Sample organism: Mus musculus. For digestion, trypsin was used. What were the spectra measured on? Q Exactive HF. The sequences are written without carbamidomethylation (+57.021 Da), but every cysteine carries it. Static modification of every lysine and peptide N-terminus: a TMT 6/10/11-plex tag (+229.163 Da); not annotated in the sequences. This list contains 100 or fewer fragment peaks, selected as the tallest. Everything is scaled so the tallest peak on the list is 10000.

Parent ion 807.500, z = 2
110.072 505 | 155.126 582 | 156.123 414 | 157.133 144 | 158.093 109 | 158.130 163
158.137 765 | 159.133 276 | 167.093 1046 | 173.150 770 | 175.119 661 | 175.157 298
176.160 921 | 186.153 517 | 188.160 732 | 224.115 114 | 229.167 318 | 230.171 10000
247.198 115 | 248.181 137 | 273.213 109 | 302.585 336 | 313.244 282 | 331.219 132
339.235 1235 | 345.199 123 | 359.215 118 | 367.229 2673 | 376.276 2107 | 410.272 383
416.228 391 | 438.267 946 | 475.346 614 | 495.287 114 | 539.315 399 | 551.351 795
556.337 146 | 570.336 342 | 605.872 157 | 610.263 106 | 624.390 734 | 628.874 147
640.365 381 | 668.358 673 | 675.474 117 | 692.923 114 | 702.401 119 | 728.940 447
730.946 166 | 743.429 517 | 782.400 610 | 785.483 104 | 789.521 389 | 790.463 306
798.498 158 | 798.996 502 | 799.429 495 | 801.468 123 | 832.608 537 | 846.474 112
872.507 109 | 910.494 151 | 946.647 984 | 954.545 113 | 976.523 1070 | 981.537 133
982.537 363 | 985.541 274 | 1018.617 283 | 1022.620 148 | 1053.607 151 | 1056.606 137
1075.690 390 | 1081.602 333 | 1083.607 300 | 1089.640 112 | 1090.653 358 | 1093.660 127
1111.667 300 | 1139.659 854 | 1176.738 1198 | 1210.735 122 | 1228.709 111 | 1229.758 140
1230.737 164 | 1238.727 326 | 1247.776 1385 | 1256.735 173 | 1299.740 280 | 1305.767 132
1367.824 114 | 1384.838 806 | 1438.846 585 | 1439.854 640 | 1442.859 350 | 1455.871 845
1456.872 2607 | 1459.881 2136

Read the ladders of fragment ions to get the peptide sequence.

Precursor m/z = 807.500, charge = 2+, neutral mass = 1612.985 Da.

y ladder (C-terminus first), start = water + proton (19.018):
y1 376.276: +357.258 = K(+229.16)
y2 475.346: +99.070 = V
y3 832.608: +357.262 = K(+229.16)
y4 946.647: +114.039 = N
y5 1075.690: +129.043 = E
y6 1176.738: +101.048 = T
y7 1247.776: +71.038 = A
Remainder from the last y ion to MH+: 366.22 = H with the terminal +229.16

b ladder, read from the N-terminal end, beginning with a proton (1.007):
b1 367.229: +366.222 = H with the terminal +229.16
b2 438.267: +71.038 = A
b3 539.315: +101.048 = T
b4 668.358: +129.043 = E
b5 782.400: +114.042 = N
b6 1139.659: +357.259 = K(+229.16)
b7 1238.727: +99.068 = V
Step from the final b ion to the whole peptide (MH+ - H2O): 357.26 = K(+229.16)

It matches HATENKVK, which is 1612.987 Da by calculation.

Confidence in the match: fairly confident, 90%
Peak labels: y1 at 376.28; y2 at 475.35; y3 at 832.61; y4 at 946.65; y5 at 1075.69; y6 at 1176.74; y7 at 1247.78; y7(2+) at 624.39; b1 at 367.23; b2 at 438.27; b3 at 539.32; b4 at 668.36; b5 at 782.40; b6 at 1139.66; b6(2+) at 570.34; b7 at 1238.73; y7-H2O at 1229.76; y7-NH3 at 1230.74; a1 at 339.24; a2 at 410.27; a4 at 640.37; a6 at 1111.67; a7 at 1210.74; precursor-H2O(2+) at 798.50; precursor-NH3(2+) at 799.00; internal-TENK at 702.40; immonium H at 110.07; whole tag at 230.17